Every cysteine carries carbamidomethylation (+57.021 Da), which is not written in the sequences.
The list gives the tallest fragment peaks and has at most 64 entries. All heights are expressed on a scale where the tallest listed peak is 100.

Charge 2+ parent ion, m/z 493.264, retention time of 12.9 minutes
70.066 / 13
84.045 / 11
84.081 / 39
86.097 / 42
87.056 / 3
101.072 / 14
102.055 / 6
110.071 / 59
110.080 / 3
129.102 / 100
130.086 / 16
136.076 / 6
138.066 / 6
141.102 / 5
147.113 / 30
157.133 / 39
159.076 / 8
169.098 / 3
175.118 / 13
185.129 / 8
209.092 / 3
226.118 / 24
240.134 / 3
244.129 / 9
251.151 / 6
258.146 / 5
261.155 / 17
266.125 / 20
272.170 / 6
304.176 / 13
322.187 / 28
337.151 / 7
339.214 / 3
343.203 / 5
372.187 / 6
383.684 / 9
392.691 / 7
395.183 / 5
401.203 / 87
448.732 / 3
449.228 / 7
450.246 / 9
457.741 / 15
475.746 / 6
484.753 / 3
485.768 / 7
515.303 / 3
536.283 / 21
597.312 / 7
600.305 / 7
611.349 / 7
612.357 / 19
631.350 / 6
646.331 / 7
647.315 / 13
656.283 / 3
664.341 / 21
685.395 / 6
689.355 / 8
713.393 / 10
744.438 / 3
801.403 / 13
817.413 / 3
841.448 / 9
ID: ALHQFQNK [99%]
Calculated monoisotopic mass: 984.5141 Da
Explained intensity: 74%
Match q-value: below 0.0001
Taxon: Nasonia vitripennis
Fragment assignments: imm Q-NH3 84.045 | imm K-NH3 84.081 | imm L/I 86.097 | imm N 87.056 | imm Q 101.072 | imm H 110.071 | y1-H2O 129.102 | y1-NH3 130.086 | y1 147.113 | a2 157.133 | b2 185.129 | y2-NH3 244.129 | internal LH 251.151 | y2 261.155 | internal HQ 266.125 | b3-H2O 304.176 | b3 322.187 | y3-NH3 372.187 | y6-NH3++ 392.691 | y6++ 401.203 | y7-NH3++ 449.228 | b4 450.246 | y7++ 457.741 | precursor-NH3++ 484.753 | y4 536.283 | b5 597.312 | y5-NH3 647.315 | y5 664.341 | y6 801.403

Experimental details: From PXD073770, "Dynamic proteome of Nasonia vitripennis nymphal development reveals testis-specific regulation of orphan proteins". Sampled organism(s): Nasonia vitripennis. Enzyme used for proteolysis: trypsin. Which instrument? Q Exactive HF.